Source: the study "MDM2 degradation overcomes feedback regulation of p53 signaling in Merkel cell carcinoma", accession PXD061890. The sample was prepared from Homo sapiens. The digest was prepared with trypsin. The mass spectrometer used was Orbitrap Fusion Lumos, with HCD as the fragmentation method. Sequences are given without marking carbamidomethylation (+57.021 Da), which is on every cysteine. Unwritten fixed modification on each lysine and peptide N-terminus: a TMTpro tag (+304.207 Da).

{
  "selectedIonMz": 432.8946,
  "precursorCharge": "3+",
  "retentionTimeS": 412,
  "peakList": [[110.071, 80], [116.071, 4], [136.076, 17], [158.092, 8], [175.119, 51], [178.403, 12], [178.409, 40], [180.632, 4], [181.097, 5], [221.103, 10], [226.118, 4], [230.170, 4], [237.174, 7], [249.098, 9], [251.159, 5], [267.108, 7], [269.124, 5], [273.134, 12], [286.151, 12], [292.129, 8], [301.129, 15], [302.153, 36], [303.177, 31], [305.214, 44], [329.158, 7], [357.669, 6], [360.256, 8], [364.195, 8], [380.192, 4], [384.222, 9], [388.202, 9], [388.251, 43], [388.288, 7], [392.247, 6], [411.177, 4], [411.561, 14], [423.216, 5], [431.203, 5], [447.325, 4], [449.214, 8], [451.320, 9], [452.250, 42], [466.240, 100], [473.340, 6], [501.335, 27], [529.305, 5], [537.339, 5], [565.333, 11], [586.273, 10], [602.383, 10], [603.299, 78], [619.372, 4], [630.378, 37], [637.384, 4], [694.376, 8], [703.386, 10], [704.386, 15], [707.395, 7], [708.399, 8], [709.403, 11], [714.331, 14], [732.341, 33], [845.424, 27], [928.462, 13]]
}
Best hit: M[+15.9949]LEHYQR - 0.99
Mods: oxidation on M1
Elemental formula: C50[13C]7H90N14[15N]2O16S
Precursor mass error: +0.2 ppm
Intensity explained: 71%
Bond coverage: 6 of 6
Species: Homo sapiens
Precursor neutral mass: 1295.662 Da
Residues whose order the peaks leave open: none
Peak labels: 110.07 = Imm-H; 136.08 = Imm-Y; 158.09 = y(1)-NH3; 175.12 = y(1); 249.10 = int EH-H2O; 267.11 = int EH; 273.13 = int HY-CO; 286.15 = y(2)-NH3; 292.13 = int YQ; 301.13 = int HY; 302.15 = y(4)^2; 303.18 = y(2); 305.21 = whole tag; 357.67 = y(5)-H2O^2; 380.19 = int LEH; 411.56 = prec-CH4SO^3; 423.22 = y(6)^2; 449.21 = y(3)-NH3; 452.25 = b(1); 466.24 = y(3); 501.34 = b(2)-CH4SO; 537.34 = a(2); 565.33 = b(2); 586.27 = y(4)-NH3; 603.30 = y(4); 630.38 = b(3)-CH4SO; 694.38 = b(3); 714.33 = y(5)-H2O; 732.34 = y(5); 845.42 = y(6)